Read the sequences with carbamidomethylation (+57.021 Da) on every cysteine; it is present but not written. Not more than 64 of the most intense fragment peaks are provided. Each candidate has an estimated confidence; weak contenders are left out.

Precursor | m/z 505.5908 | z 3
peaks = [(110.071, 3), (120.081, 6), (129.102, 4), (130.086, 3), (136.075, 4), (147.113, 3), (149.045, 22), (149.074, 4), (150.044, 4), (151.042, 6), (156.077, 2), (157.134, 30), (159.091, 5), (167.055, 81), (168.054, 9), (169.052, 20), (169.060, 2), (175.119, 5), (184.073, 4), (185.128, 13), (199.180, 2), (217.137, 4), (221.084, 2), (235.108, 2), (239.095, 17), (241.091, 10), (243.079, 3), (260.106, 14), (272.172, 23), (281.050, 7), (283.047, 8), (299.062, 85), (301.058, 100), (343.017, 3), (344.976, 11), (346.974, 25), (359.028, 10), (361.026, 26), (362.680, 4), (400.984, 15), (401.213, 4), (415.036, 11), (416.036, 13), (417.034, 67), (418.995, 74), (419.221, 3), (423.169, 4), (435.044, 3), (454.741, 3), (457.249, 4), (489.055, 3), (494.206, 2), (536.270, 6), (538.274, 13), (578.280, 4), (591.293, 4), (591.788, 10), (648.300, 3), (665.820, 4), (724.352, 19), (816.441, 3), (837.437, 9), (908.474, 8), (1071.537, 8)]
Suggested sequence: ALMQYAIWHEPR
Posterior probability: 99%
Also possible: none close
Calculated monoisotopic mass: 1513.7500 Da | Cleavages seen: 9 of 11 | Protein match: Squalene synthase (A0A0F7SE98) | Protein positions: 19-30 | Species: Phaffia rhodozyma | Residues the ladder does not order: A1-L2, M3-Q4
Peak annotations: 157.134 = a2, 272.172 = y2, 724.352 = y5, 185.128 = b2, 538.274 = y4, 591.788 = y9-NH3^2, 837.437 = y6, 1071.537 = y8, 908.474 = y7, 536.270 = y8^2, 175.119 = y1, 159.091 = imm. W, 401.213 = y3, 136.075 = imm. Y, 423.169 = internal MQY, 591.293 = y9-H2O^2, 362.680 = y5^2, 665.820 = y10^2, 110.071 = imm. H, 419.221 = y6^2, 454.741 = y7^2, 494.206 = internal MQYA

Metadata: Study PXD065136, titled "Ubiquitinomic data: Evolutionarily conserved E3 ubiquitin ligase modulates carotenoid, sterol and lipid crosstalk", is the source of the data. The biological material was derived from Phaffia rhodozyma. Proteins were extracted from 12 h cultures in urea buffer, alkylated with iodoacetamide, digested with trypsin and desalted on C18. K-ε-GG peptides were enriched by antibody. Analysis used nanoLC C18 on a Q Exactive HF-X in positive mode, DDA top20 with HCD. Experimental condition: strain: CBS 6938; genotype: wild type; material: cells; time: 12 h culture; extract: K-ε-GG ubiquitin remnant peptide enrichment. The proteins were cleaved with trypsin. The instrument was Q Exactive HF-X, and the fragmentation method was HCD.